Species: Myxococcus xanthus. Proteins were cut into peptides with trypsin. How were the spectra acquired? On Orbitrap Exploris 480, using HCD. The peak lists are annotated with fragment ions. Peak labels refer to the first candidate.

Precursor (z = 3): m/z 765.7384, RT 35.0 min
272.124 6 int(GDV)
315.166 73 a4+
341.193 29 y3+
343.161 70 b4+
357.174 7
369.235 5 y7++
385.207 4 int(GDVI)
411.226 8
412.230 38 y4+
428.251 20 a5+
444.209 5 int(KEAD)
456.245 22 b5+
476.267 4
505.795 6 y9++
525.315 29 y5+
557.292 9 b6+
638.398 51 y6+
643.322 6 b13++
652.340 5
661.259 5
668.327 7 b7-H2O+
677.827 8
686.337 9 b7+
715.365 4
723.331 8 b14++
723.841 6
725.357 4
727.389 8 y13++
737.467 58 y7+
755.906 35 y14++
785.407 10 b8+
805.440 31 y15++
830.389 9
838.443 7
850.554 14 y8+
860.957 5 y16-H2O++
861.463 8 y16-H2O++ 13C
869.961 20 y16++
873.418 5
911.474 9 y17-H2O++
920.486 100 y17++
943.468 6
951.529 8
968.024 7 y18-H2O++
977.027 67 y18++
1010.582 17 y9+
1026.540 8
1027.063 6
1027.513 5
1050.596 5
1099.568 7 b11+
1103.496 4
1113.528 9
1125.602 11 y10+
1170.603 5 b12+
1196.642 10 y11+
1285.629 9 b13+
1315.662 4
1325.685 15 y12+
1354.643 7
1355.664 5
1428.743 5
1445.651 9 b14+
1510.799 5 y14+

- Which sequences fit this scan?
    AGDVITEVGKEADC[Carbamidomethyl]IVLIAHGK (confidence 0.99)